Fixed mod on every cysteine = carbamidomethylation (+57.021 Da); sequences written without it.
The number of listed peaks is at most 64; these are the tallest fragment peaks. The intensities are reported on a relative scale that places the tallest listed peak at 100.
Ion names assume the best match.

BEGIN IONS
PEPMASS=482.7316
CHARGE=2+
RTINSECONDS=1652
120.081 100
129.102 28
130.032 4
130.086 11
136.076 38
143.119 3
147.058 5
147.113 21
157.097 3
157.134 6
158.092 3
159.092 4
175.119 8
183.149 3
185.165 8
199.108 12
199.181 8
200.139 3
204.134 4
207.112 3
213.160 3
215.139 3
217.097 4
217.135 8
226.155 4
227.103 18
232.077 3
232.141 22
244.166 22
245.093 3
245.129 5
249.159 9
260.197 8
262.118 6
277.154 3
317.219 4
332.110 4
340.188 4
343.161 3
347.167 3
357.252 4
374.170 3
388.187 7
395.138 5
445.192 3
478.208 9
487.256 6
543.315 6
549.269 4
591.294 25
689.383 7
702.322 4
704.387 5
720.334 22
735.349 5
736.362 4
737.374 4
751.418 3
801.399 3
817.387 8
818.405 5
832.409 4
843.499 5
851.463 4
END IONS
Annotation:
175.119	y1 +R
232.141	y2 +G
347.167	y3 +D
478.208	y4 +M
591.294	y5 +I
720.334	y6 +E
817.387	y7 +P
245.129	b2 +FP
374.170	b3 +E
487.256	b4 +I
158.092	y1-17
702.322	y6-18
217.135	a2
340.188	int PEI
120.081	imm. F
Assignment: FPEIMDGR (secure, 99%)
Formula: C42H65N11O13S
Precursor error: +0.3 ppm
Cleavages seen: 7 of 7
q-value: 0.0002
Precursor neutral mass: 963.449 Da
Stretches of unproven order: none

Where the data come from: The proteins had been digested by trypsin. The instrument was Q Exactive HF, and the fragmentation method was HCD.